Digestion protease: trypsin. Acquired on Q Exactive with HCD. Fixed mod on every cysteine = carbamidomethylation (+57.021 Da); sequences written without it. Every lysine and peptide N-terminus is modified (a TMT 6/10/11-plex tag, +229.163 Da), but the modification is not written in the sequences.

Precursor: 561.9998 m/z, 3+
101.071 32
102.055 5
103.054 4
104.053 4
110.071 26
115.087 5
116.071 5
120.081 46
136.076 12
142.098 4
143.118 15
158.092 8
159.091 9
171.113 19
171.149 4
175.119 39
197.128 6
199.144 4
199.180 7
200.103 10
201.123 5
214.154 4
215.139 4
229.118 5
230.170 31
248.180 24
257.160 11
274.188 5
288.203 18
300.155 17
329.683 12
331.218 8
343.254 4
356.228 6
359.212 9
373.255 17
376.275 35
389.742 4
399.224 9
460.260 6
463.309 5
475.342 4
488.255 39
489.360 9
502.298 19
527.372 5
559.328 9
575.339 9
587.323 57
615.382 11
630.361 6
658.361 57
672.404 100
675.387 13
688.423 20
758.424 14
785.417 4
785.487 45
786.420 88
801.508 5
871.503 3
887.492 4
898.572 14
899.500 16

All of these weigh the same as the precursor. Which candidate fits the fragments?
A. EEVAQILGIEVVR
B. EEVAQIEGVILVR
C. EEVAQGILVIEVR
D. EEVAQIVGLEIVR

The peptide is EEVAQILGIEVVR (A). Count the b and y ions that match: 14 for A, 10 for B, 9 for C and 10 for D.

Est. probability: 99%
Ions assigned:
175.119: y1 +R
274.188: y2 +V
373.255: y3 +V
502.298: y4 +E
615.382: y5 +I
672.404: y6 +G
785.487: y7 +L
898.572: y8 +I
359.212: b1 +E
488.255: b2 +E
587.323: b3 +V
658.361: b4 +A
786.420: b5 +Q
899.500: b6 +I
158.092: y1-17
257.160: y2-17
356.228: y3-17
331.218: a1
460.260: a2
559.328: a3
758.424: a5
871.503: a6
143.118: VA-28 internal
171.113: VA internal
171.149: VV-28 internal
199.144: VV internal
200.103: AQ internal
201.123: EV-28 internal
229.118: EV internal
300.155: EVA internal
399.224: GIEV internal
101.071: imm Q
102.055: imm E
230.170: intact tag